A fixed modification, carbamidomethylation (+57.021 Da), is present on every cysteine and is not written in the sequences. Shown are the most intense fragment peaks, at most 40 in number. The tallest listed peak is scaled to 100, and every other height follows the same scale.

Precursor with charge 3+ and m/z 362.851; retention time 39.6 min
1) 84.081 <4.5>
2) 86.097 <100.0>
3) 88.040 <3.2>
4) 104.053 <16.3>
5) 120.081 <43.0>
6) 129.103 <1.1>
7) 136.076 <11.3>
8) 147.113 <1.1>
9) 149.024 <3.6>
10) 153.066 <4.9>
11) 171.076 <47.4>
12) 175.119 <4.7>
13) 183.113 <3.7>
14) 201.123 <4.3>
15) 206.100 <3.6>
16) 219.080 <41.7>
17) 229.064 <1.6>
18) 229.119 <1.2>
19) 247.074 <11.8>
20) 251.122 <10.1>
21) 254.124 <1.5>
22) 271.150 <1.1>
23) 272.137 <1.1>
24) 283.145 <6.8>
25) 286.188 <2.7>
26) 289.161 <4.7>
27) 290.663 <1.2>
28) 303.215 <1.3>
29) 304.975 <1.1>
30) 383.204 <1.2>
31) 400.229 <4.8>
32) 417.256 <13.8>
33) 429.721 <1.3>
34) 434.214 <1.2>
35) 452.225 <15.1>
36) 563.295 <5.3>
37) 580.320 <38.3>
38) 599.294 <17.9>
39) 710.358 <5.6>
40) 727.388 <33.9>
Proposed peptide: IDMFYNRK
ID confidence: confident
Mods: none
Backbone bonds with an ion: 6 of 7
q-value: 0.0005
Neutral mass: 1085.531 Da
Order taken from the database: I1-D2
Ions assigned:
* 84.081 = imm(K-NH3)
* 86.097 = imm(L/I)
* 88.040 = imm(D)
* 104.053 = imm(M)
* 120.081 = imm(F)
* 129.103 = y1-H2O
* 136.076 = imm(Y)
* 147.113 = y1
* 201.123 = a2
* 219.080 = internal-DM-CO
* 229.119 = b2
* 247.074 = internal-DM
* 271.150 = internal-NR
* 286.188 = y2-NH3
* 290.663 = y4^2+
* 303.215 = y2
* 400.229 = y3-NH3
* 417.256 = y3
* 429.721 = y6^2+
* 434.214 = internal-YNR
* 563.295 = y4-NH3
* 580.320 = y4
* 710.358 = y5-NH3
* 727.388 = y5

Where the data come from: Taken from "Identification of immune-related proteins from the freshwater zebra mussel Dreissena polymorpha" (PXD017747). Sample species: Dreissena polymorpha. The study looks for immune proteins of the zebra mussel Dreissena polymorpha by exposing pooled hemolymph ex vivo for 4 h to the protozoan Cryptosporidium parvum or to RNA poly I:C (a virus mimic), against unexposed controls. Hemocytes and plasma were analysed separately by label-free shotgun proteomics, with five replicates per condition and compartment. Protease used: trypsin. MS/MS acquired on Q Exactive HF.